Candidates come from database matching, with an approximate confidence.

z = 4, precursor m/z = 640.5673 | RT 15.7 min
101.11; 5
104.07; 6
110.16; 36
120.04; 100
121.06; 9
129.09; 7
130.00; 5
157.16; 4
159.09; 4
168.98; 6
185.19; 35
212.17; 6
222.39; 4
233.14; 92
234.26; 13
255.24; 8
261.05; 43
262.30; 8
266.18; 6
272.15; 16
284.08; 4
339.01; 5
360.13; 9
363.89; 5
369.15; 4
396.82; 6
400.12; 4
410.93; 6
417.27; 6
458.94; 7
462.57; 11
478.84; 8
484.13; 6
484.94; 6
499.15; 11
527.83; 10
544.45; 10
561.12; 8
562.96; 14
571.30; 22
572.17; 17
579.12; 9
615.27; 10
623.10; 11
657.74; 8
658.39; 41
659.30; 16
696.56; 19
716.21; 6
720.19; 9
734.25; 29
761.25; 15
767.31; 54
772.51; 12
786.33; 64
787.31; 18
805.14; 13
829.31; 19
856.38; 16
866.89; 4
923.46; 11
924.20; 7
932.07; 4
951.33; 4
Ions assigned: {"y2": 272.15, "y4": 571.30, "y5": 658.39, "y6": 786.33, "y7": 923.46, "y8 2+": 527.83, "y13 2+": 829.31, "y15 3+": 615.27, "y17 3+": 696.56, "y18 3+": 734.25, "y19 3+": 767.31, "b2": 261.05, "b3": 360.13, "b16 2+": 951.33, "y1-H2O": 157.16, "a2": 233.14, "immonium M": 104.07, "immonium H": 110.16, "immonium F": 120.04, "immonium W": 159.09, "y5 M+1": 659.30, "y6 M+1": 787.31}
Rank 1: FLVIDEADRMIDSMHQSWLPR, 98%
PTMs: none
Molecular formula: C113H175N31O33S2
Calculated mass: 2558.2410 Da
Precursor mass error: -0.4 ppm
Backbone bonds with an ion: 11 of 20
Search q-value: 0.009
Precursor neutral mass: 2558.240 Da

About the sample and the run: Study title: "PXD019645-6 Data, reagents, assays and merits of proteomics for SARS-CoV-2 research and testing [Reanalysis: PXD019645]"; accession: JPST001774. Digest: trypsin. What were the spectra measured on? Orbitrap Fusion Lumos. Expect fragment mass errors of up to 0.5 m/z.